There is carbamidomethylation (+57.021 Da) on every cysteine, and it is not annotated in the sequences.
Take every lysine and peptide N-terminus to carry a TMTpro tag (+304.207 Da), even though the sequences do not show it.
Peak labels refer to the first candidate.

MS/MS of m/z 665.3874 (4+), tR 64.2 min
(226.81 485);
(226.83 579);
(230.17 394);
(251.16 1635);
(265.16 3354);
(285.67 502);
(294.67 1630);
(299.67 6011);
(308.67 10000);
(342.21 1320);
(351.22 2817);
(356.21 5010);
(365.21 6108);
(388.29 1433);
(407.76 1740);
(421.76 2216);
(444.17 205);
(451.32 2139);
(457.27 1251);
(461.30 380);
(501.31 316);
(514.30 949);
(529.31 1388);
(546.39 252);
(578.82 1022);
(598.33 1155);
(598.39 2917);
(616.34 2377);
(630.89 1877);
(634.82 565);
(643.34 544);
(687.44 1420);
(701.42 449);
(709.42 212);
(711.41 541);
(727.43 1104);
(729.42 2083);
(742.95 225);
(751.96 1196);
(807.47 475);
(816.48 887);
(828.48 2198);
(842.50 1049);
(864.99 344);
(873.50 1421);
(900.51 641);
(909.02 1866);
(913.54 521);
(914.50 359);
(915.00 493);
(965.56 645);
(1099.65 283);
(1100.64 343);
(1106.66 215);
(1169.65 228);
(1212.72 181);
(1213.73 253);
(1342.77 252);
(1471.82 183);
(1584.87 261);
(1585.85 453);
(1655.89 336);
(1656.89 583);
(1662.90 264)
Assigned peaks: [(451.32, "y1 +K"), (598.39, "y2 +F"), (727.43, "y3 +E"), (828.48, "y4 +T"), (630.89, "y5^2 +K"), (687.44, "y6^2 +L"), (751.96, "y7^2 +E"), (816.48, "y8^2 +E"), (873.50, "y9^2 +N"), (909.02, "y10^2 +A"), (965.56, "y11^2 +I"), (529.31, "b2 +SH"), (265.16, "b2^2"), (616.34, "b3 +S"), (308.67, "b3^2"), (729.42, "b4 +L"), (365.21, "b4^2"), (842.50, "b5 +I"), (421.76, "b5^2"), (913.54, "b6 +A"), (457.27, "b6^2"), (514.30, "b7^2 +N"), (578.82, "b8^2 +E"), (643.34, "b9^2 +E"), (709.42, "y3-H2O"), (742.95, "y7-H2O^2"), (807.47, "y8-H2O^2"), (864.99, "y9-NH3^2"), (900.51, "y10-NH3^2"), (598.33, "b3-H2O"), (299.67, "b3-H2O^2"), (711.41, "b4-H2O"), (356.21, "b4-H2O^2"), (634.82, "b9-NH3^2"), (501.31, "a2"), (701.42, "a4"), (444.17, "int(ANEE)"), (546.39, "int(LK)")]
Peptide candidates:
  SHSLIANEELKTEFK (firm, 99%)
Modifications: only the fixed ones | Molecular formula: C101[13C]21H199N23[15N]6O35 | Monoisotopic mass: 2657.5210 Da | Mass error: -0.2 ppm | Bonds covered: 13 of 14 | Organism: Bdellovibrio bacteriovorus | Measured neutral mass: 2657.520 Da

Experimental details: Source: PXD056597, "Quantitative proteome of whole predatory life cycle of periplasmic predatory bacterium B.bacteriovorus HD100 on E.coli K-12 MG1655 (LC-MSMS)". The material is from Bdellovibrio bacteriovorus HD100. Recorded for this sample: strain: HD100 and K-12 MG1655; material: cell pellet; genotype: wild type; medium: Ca/HEPES buffer. The proteins underwent trypsin digestion. What were the spectra measured on? Orbitrap Fusion Lumos.